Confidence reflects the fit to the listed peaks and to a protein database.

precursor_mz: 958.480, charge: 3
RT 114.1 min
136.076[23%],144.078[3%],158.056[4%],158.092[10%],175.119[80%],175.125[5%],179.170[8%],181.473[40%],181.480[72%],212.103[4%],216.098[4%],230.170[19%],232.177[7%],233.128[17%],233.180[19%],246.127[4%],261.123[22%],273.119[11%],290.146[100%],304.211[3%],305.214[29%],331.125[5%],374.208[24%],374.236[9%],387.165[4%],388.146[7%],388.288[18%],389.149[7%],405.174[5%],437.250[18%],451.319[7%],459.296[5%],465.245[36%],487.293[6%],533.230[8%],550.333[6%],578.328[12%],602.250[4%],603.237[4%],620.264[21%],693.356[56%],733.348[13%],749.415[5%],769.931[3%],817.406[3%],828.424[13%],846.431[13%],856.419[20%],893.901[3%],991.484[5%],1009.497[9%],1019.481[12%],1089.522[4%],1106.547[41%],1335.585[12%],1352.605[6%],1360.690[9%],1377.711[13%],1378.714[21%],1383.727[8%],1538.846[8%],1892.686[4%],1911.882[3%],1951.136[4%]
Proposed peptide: [TMTpro]-C[Carbamidomethyl]IDYYSGGDK[TMTpro]PYLISGADDR
How sure: secure, 99%
Bond coverage: 15 of 19
Precursor neutral mass: 2872.418 Da
Cleavage: one end was not made by the enzyme
Ion assignments: 136.076 [Y immonium] | 158.092 [y1-NH3] | 175.119 [y1] | 216.098 [int SGA] | 233.128 [int PY-CO] | 261.123 [int PY] | 273.119 [y2-NH3] | 290.146 [y2] | 305.214 [cleaved tag] | 331.125 [int SGAD] | 374.208 [int PYL] | 387.165 [y3-H2O] | 388.146 [y3-NH3] | 405.174 [y3] | 437.250 [a1] | 465.245 [b1] | 487.293 [int PYLI] | 533.230 [y5] | 550.333 [a2] | 578.328 [b2] | 602.250 [y6-H2O] | 603.237 [y6-NH3] | 620.264 [y6] | 693.356 [b3] | 733.348 [y7] | 769.931 [y11 2+] | 828.424 [y8-H2O] | 846.431 [y8] | 856.419 [b4] | 991.484 [y9-H2O] | 1009.497 [y9] | 1019.481 [b5] | 1089.522 [y10-NH3] | 1106.547 [y10] | 1335.585 [b9] | 1538.846 [y11]

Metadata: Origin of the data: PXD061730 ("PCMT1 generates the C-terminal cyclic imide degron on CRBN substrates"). The study's record names Homo sapiens and Mus musculus. Sample conditions: run type: fraction series; material: hippocampus; tmt channels: wild type and Crbn knockout mice (4 each); fraction: 7. Proteins were subjected to digestion with trypsin. The mass spectrometer used was Orbitrap Eclipse, with HCD as the fragmentation method.